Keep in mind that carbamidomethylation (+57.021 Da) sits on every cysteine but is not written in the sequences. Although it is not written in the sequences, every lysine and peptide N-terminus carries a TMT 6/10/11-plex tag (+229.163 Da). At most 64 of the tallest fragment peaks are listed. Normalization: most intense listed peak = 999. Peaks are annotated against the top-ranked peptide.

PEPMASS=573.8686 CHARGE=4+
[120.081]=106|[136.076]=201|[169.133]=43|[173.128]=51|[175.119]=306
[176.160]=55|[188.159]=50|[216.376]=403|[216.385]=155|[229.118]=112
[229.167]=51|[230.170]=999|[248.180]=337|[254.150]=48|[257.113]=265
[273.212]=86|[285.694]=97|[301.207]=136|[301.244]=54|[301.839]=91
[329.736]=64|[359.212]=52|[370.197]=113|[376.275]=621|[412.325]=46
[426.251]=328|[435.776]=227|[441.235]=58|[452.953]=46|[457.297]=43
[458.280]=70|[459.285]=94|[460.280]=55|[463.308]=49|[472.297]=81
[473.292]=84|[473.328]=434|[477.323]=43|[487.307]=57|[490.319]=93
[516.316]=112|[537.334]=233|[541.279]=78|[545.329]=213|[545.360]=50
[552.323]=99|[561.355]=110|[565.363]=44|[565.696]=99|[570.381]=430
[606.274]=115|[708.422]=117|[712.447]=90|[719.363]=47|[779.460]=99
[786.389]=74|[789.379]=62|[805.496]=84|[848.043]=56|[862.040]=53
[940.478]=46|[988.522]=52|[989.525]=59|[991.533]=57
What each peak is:
376.275,y1
473.328,y2
570.381,y3
285.694,y3++
301.207,b1
329.736,b2++
435.776,b4++
452.953,b6+++
805.496,b9++
537.334,b9+++
862.040,b10++
273.212,a1
254.150,int PVG
230.170,whole tag
Peptide candidates:
#1 AKPDEKPVGLPPK | 0.99
Molecular formula: C95[13C]16H186N20[15N]4O26
Precursor neutral mass: 2291.445 Da
Stretches of unproven order: P3-D4, E5-K6, P7-G9

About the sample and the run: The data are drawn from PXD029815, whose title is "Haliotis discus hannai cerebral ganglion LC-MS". Sample source (organism): Haliotis discus hannai. Proteolysis was carried out with trypsin. Acquired on LTQ FT with HCD.